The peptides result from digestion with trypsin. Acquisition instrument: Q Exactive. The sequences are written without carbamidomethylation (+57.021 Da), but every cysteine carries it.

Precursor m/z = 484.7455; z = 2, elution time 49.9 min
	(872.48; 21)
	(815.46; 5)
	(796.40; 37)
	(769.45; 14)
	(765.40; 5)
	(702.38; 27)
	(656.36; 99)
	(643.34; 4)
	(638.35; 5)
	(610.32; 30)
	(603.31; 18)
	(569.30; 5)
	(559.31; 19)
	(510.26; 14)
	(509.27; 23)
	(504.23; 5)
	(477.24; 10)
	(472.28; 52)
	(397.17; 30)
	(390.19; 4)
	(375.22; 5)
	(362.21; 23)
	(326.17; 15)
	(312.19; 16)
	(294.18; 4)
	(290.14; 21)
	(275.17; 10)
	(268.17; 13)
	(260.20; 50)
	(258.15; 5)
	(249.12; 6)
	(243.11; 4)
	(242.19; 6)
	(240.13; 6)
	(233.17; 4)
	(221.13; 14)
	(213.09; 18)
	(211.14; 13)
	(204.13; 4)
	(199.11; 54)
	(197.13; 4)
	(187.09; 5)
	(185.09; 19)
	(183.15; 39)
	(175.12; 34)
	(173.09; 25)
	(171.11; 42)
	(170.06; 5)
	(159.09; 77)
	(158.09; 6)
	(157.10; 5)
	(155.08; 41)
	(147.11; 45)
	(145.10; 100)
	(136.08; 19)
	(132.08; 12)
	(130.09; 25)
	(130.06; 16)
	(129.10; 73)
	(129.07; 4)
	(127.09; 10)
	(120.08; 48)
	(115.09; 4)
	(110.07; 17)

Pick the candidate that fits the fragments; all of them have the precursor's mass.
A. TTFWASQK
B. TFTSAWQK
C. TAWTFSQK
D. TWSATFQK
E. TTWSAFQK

Option C. Matched b and y ions per candidate: 3 for A, 3 for B, 7 for C, 2 for D and 2 for E.

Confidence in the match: very strong
Ion assignments: imm. F (120.08); y(1)-H2O (129.10); y(1)-NH3 (130.09); a(2) (145.10); y(1) (147.11); b(2)-H2O (155.08); imm. W (159.09); b(2) (173.09); y(2)-NH3 (258.15); y(2) (275.17); y(3) (362.21); y(6)-NH3 2+ (390.19); y(4) (509.27); y(5) (610.32); y(6) (796.40)